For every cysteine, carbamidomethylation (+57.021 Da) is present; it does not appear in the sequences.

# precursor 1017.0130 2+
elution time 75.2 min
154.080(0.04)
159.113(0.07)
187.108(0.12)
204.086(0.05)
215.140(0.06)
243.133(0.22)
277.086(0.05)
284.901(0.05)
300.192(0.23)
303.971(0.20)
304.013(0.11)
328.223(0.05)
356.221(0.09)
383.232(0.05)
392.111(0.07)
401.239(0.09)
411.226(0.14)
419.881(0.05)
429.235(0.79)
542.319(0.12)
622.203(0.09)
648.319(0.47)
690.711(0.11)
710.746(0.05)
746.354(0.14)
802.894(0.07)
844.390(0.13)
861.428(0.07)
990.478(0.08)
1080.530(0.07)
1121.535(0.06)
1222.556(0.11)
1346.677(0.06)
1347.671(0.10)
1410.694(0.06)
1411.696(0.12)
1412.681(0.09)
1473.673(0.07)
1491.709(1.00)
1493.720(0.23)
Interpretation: SVIEIPTATMENVPSTESK, probability 0.99
Formula: C86H145N21O33S
Precursor error: +3.9 ppm
Matched intensity: 66%
Bond coverage: 8 of 18
Source protein: Ankyrin 2 (ANK2, A0AAA9T728)
Residues: 3328-3346
Stretches of unproven order: S1-V2, P6-A8, T9-M10, N12-V13, P14-K19
Interpreted peaks:
* 159.113 = a2
* 187.108 = b2
* 215.140 = int IE-CO
* 243.133 = int IE
* 300.192 = b3
* 401.239 = a4
* 411.226 = b4-H2O
* 429.235 = b4
* 542.319 = b5
* 648.319 = y6
* 746.354 = y14^2
* 802.894 = y15^2
* 861.428 = y8
* 990.478 = y9
* 1222.556 = y11
* 1473.673 = y14-H2O
* 1491.709 = y14

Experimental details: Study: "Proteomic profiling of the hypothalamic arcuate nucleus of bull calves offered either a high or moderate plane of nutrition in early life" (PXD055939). The biological material was derived from Bos taurus. The study asks how a high versus moderate plane of nutrition from 2 to 12 weeks of age affects the proteome of the hypothalamic arcuate nucleus in dairy bull calves, in the context of earlier reproductive development. Arcuate nucleus tissue was collected at 12 weeks of age from calves in both diet groups and analysed by label-free proteomics, alongside miRNA and mRNA sequencing. The sample: material: hypothalamic arcuate nucleus. The proteins underwent trypsin digestion. Fragmentation: HCD; instrument: Q Exactive HF.